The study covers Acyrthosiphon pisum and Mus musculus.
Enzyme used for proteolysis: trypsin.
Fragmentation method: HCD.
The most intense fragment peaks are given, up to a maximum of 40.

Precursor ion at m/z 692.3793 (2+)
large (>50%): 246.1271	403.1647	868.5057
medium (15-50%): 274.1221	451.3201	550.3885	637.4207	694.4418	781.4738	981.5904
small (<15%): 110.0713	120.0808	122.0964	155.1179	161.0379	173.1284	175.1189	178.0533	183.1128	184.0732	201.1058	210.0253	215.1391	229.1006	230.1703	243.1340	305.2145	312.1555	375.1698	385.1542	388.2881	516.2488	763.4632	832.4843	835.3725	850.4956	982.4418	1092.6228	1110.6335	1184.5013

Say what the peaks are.
  451.3201 y1
  550.3885 y2
  637.4207 y3
  694.4418 y4
  781.4738 y5
  868.5057 y6
  981.5904 y7
  1110.6335 y8
  274.1221 b2
  403.1647 b3
  516.2488 b4
  763.4632 y5-H2O
  850.4956 y6-H2O
  1092.6228 y8-H2O
  385.1542 b3-H2O
  246.1271 a2
  375.1698 a3
  215.1391 internal-IE-CO
  243.1340 internal-IE
  305.2145 cleaved tag

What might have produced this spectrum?
1) C(+57.02)IELSSGSVK(+304.21) - 0.99